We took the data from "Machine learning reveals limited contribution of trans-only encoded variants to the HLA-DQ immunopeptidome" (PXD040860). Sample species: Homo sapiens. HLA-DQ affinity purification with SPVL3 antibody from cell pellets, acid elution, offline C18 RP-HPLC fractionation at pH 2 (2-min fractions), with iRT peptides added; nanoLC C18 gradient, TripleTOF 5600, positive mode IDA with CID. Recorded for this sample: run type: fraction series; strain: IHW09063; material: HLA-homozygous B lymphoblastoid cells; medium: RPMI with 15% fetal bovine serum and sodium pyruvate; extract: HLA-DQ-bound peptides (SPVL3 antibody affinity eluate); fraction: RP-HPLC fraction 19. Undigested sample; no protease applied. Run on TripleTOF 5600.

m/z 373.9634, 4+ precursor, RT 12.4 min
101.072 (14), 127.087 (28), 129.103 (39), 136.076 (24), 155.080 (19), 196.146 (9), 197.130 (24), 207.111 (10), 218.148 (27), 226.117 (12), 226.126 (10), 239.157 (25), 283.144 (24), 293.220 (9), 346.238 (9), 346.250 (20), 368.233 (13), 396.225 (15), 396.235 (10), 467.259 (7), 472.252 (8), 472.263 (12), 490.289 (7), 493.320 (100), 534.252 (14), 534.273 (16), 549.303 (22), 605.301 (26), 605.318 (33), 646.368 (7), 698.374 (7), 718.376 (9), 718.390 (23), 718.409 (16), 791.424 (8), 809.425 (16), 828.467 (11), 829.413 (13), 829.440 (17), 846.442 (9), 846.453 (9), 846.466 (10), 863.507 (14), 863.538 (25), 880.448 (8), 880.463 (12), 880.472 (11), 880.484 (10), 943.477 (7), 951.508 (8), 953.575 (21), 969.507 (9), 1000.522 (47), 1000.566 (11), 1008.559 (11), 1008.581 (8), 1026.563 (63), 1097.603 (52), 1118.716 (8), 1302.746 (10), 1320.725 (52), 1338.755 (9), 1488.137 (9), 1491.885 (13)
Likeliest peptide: GPQIAYVRDFKAK
Chance of being right: 99%
Monoisotopic mass: 1491.8198 Da
Matched intensity: 57%
Backbone bonds with an ion: 9 of 12
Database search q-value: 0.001
Taxon: Homo sapiens
Observed mass: 1491.824 Da
Order not fixed by the main ion series: V7-D9, A12-K13
Interpreted peaks:
218.148: y2 +AK
346.250: y3 +K
493.320: y4 +F
863.507: y7 +VRD
1026.563: y8 +Y
1097.603: y9 +A
549.303: y9²⁺
1338.755: y11 +QI
718.409: y12²⁺ +P
155.080: b2 +GP
283.144: b3 +Q
396.225: b4 +I
467.259: b5 +A
1000.522: b9
129.103: y1-H2O
846.466: y7-NH3
1008.559: y8-H2O
1320.725: y11-H2O
127.087: a2
368.233: a4
226.117: internal PQ
534.273: internal YVRD
101.072: Q immonium
136.076: Y immonium